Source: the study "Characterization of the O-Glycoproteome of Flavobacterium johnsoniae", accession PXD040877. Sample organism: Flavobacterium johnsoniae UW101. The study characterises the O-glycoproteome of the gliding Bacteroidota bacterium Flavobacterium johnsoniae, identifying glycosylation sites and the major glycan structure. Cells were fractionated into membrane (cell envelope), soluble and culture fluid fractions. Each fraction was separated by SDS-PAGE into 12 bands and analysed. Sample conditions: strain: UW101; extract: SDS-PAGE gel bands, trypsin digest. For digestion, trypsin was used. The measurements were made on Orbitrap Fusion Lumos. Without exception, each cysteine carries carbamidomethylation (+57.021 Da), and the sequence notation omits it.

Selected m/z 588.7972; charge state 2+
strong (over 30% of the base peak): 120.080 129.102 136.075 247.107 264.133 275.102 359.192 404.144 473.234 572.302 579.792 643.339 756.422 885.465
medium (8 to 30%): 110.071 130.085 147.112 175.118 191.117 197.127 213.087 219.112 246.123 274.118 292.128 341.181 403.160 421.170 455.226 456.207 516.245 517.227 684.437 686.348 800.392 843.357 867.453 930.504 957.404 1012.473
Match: QYEIAVNPDK (prob. 99%)
Mods: none | Share of listed intensity explained: 77% | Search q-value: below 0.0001 | Residues whose order the peaks leave open: Q1-Y2, P8-D9
Fragment annotation: {"y1-H2O": 129.102, "y1-NH3": 130.085, "imm Y": 136.075, "y1": 147.112, "internal PD": 213.087, "a2": 264.133, "b2-H2O": 274.118, "b2-NH3": 275.102, "b2": 292.128, "y3-H2O": 341.181, "y3": 359.192, "b3-H2O": 403.160, "b3-NH3": 404.144, "b3": 421.170, "y4-H2O": 455.226, "y4-NH3": 456.207, "y4": 473.234, "b4-H2O": 516.245, "b4-NH3": 517.227, "y5": 572.302, "p-H2O(2+)": 579.792, "y6": 643.339, "b6-H2O": 686.348, "y7": 756.422, "b7-H2O": 800.392, "y8-H2O": 867.453, "y8": 885.465, "b9-H2O": 1012.473}